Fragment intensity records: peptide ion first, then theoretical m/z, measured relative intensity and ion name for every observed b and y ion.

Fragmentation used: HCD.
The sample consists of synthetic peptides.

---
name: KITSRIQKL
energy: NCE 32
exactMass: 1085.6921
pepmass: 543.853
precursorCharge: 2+
x: [132.102, 242.186, 260.197, 414.259, 423.264, 478.306, 479.806, 586.367, 657.441, 699.451, 744.473, 827.510, 845.520, 958.604]
rel_int: [40, 65, 102, 16, 34, 141, 29, 18, 20, 32, 92, 234, 999, 440]
assignment: ["y1", "b2", "y2", "b7 2+", "y7 2+", "b8 2+", "y8 2+", "b5", "y5", "b6", "y6", "b7", "y7", "y8"]

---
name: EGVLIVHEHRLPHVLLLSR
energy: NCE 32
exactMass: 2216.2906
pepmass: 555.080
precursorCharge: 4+
x: [175.119, 187.071, 262.151, 286.140, 375.235, 399.224, 419.269, 467.795, 488.319, 490.628, 512.308, 536.314, 569.337, 585.823, 601.403, 602.388, 607.032, 644.727, 670.917, 700.472, 735.439, 759.420, 803.968, 837.531, 853.502, 910.044, 934.583, 1047.667]
rel_int: [389, 143, 62, 242, 111, 71, 34, 86, 255, 28, 36, 679, 442, 29, 449, 233, 350, 114, 804, 173, 557, 122, 999, 69, 632, 144, 133, 42]
assignment: ["y1", "b2", "y2", "b3", "y3", "b4", "y7 2+", "y8 2+", "y4", "y12 3+", "b5", "y13 3+", "y14 3+", "b10 2+", "y5", "y10 2+", "y15 3+", "y16 3+", "y11 2+", "y6", "y12 2+", "b13 2+", "y13 2+", "y7", "y14 2+", "y15 2+", "y8", "y9"]

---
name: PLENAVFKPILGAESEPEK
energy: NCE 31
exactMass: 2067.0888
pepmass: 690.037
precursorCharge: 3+
x: [147.113, 187.108, 211.144, 340.187, 373.208, 454.230, 498.779, 502.251, 525.267, 555.321, 585.306, 589.283, 624.335, 649.354, 718.325, 722.888, 740.414, 771.404, 772.422, 789.362, 807.940, 846.384, 864.962, 899.499, 929.483, 959.468, 961.499, 986.025, 1072.552, 1169.605, 1297.700, 1444.768]
rel_int: [334, 125, 952, 388, 999, 207, 89, 37, 515, 38, 357, 211, 392, 196, 128, 104, 33, 193, 176, 172, 36, 982, 245, 163, 487, 765, 100, 229, 187, 808, 47, 48]
assignment: ["y1", "y3 2+", "b2", "b3", "y3", "b4", "b9 2+", "y4", "b5", "b10 2+", "y11 2+", "y5", "b6", "y12 2+", "y6", "y13 2+", "b14 2+", "b7", "y14 2+", "y7", "y15 2+", "y8", "y16 2+", "b8", "y17 2+", "y9", "b18 2+", "y18 2+", "y10", "y11", "y12", "y13"]

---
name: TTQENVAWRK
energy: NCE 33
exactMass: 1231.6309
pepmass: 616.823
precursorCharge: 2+
x: [147.113, 203.103, 303.214, 331.161, 387.224, 451.746, 460.204, 489.293, 515.775, 560.330, 566.299, 574.247, 659.399, 673.315, 773.442, 902.484, 1030.543, 1086.533, 1131.591]
rel_int: [67, 228, 190, 62, 23, 36, 67, 252, 210, 812, 276, 43, 321, 49, 747, 999, 652, 22, 46]
assignment: ["y1", "b2", "y2", "b3", "y6 2+", "y7 2+", "b4", "y3", "y8 2+", "y4", "y9 2+", "b5", "y5", "b6", "y6", "y7", "y8", "b9", "y9"]

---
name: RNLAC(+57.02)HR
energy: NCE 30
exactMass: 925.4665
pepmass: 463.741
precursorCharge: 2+
x: [175.119, 312.178, 376.685, 385.690, 543.246, 615.303, 656.330, 752.362, 770.373]
rel_int: [999, 39, 60, 123, 52, 215, 135, 436, 328]
assignment: ["y1", "y2", "b6 2+", "y6 2+", "y4", "b5", "y5", "b6", "y6"]